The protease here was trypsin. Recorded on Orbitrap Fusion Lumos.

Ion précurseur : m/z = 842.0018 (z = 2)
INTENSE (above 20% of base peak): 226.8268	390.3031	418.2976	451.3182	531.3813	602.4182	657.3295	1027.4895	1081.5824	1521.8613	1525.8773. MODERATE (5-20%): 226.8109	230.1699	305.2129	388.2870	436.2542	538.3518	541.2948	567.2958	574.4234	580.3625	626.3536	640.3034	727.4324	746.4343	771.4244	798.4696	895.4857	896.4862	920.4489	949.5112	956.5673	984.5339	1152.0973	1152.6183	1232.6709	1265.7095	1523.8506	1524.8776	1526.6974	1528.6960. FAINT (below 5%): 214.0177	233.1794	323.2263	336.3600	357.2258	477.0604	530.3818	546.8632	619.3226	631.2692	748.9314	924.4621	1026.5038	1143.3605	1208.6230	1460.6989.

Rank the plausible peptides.
[TMTpro]-ILAPGEAFEK[TMTpro]
Confidence: confident
Other possibilities: none found

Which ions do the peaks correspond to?
305.2129 cleaved tag, 390.3031 a1, 418.2976 b1, 451.3182 y1, 531.3813 b2, 541.2948 y7++, 574.4234 a3, 580.3625 y2, 602.4182 b3, 631.2692 int. PGEAFE, 727.4324 y3, 798.4696 y4, 956.5673 b7, 984.5339 y6, 1081.5824 y7, 1152.6183 y8, 1232.6709 b9, 1265.7095 y9

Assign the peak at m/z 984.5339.
At m/z 984.5339: y6, corresponding to the last 6 residues (GEAFEK), charge 1+.

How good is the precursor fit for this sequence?
m/z (calc) = 842.0023; error = -0.6 ppm.

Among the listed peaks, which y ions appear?
y1, y2, y3, y4, y6, y7, y8 and y9.

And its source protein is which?
Uncharacterized protein (Bd0243, Q6MR56), residues 53 to 62.